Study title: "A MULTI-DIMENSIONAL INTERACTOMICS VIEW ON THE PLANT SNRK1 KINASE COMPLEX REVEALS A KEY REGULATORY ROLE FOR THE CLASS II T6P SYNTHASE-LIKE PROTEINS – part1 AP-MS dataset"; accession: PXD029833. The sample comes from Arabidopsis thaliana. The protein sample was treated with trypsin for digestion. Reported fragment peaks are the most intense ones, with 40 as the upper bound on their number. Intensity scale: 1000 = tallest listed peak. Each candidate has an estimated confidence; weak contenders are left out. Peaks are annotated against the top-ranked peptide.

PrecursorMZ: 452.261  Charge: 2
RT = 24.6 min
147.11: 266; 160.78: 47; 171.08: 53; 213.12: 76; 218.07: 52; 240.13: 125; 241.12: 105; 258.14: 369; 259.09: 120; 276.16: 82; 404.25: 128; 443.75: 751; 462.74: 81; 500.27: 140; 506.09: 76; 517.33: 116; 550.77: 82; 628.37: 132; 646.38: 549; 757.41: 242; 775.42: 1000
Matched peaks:
147.11: y1 +K
276.16: y2 +E
404.25: y3 +K
517.33: y4 +L
646.38: y5 +E
775.42: y6 +E
258.14: b2 +KE
500.27: b4 +EL
628.37: b5 +K
757.41: b6 +E
240.13: b2-H2O
241.12: b2-NH3
443.75: p-NH3²⁺
259.09: int EE
Rank 1: KEELKEK
P(correct): 99%
Monoisotopic mass: 902.5073 Da | Explained intensity: 90% | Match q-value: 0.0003 | Residues whose order the peaks leave open: none